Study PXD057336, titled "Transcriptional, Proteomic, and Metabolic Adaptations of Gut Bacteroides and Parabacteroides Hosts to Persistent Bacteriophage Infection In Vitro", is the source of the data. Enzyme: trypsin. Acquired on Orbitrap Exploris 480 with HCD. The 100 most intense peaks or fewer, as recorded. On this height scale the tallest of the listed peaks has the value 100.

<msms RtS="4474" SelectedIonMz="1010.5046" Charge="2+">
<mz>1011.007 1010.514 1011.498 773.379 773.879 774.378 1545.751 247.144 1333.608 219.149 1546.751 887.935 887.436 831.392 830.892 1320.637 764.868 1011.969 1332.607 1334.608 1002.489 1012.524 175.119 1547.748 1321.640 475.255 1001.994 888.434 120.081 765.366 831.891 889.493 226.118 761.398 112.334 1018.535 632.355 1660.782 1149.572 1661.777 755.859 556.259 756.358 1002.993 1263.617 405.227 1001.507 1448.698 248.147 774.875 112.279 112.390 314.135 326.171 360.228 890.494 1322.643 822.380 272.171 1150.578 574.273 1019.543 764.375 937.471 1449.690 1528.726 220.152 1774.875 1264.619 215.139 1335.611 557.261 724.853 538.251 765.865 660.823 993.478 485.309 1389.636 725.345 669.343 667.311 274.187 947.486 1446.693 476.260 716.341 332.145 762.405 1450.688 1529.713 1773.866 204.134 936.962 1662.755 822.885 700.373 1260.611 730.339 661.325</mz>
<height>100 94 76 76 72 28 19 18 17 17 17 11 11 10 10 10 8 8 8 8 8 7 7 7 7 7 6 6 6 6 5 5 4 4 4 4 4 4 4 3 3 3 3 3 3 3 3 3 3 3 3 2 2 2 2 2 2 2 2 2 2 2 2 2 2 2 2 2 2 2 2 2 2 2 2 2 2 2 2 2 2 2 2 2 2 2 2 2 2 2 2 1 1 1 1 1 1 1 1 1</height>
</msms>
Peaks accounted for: 175.119 (y1), 274.187 (y2), 405.227 (y3), 632.355 (y5), 761.398 (y6), 889.493 (y7), 1018.535 (y8), 1149.572 (y9), 1263.617 (y10), 1320.637 (y11), 660.823 (y11++), 1448.698 (y12), 724.853 (y12++), 1545.751 (y13), 773.379 (y13++), 1660.782 (y14), 830.892 (y14++), 1773.866 (y15), 887.436 (y15++), 936.962 (y16++), 247.144 (b2), 360.228 (b3), 475.255 (b4), 700.373 (b6), 716.341 (y12-NH3++), 1528.726 (y13-NH3), 764.375 (y13-H2O++), 764.868 (y13-NH3++), 822.380 (y14-NH3++), 219.149 (a2), 1001.507 (prec-H2O++), 1001.994 (prec-NH3++), 226.118 (int PQ), 326.171 (int LDP), 120.081 (Imm-F), 220.152 (a2 M+1), 248.147 (b2 M+1), 476.260 (b4 M+1), 661.325 (y11++ M+1), 762.405 (y6 M+1), 765.366 (y13-NH3++ M+1), 765.865 (y13-NH3++ M+2), 773.879 (y13++ M+1), 774.378 (y13++ M+2), 774.875 (y13++ M+3), 822.885 (y14-NH3++ M+1), 831.392 (y14++ M+1), 831.891 (y14++ M+2), 887.935 (y15++ M+1), 888.434 (y15++ M+2), 890.494 (y7 M+1), 937.471 (y16++ M+1), 1002.489 (prec-NH3++ M+1), 1002.993 (prec-NH3++ M+2), 1019.543 (y8 M+1), 1150.578 (y9 M+1), 1264.619 (y10 M+1), 1321.640 (y11 M+1), 1322.643 (y11 M+2), 1449.690 (y12 M+1), 1450.688 (y12 M+2), 1546.751 (y13 M+1), 1547.748 (y13 M+2), 1661.777 (y14 M+1), 1774.875 (y15 M+1)
Assignment: FVLDPQGNMEKENLMVR, 99%
PTMs: none
Elemental formula: C87H142N24O27S2
Calculated mass: 2018.9918 Da
Precursor error: +1.4 ppm
Share of listed intensity explained: 56%
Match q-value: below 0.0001
Order taken from the database: N13-L14